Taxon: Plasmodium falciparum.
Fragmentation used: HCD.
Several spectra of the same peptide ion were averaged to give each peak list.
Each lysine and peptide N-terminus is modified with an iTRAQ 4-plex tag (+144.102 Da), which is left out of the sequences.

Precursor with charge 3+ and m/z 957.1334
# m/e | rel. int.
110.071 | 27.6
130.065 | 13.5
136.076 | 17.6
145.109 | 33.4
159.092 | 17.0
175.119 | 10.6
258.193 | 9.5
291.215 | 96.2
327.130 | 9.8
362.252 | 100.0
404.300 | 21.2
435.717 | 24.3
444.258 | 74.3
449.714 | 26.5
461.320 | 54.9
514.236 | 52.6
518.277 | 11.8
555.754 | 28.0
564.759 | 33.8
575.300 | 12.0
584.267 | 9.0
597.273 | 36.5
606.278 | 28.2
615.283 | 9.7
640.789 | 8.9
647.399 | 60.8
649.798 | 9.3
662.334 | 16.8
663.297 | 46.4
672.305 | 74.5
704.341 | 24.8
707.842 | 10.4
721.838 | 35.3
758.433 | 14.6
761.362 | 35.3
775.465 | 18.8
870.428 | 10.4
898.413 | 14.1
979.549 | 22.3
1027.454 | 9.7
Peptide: LADMEGHETTNVFWDGFQWVAK
Probability: 99%
Elemental formula: C126[13C]6H189N31[15N]2O37S
Calculated monoisotopic mass: 2868.3785 Da
Matched intensity: 83%
Bonds covered: 17 of 21
Order not shown by the fragments: A2-D3, F13-D15, G16-F17
Peak assignments: 291.215 y1; 362.252 y2; 461.320 y3; 647.399 y4; 775.465 y5; 979.549 y7; 258.193 b1; 444.258 b3; 575.300 b4; 704.341 b5; 761.362 b6; 898.413 b7; 449.714 b7++; 1027.454 b8; 514.236 b8++; 564.759 b9++; 615.283 b10++; 672.305 b11++; 721.838 b12++; 758.433 y5-NH3; 555.754 b9-H2O++; 606.278 b10-H2O++; 663.297 b11-H2O++; 870.428 a7; 110.071 H immonium; 159.092 W immonium; 145.109 tag ion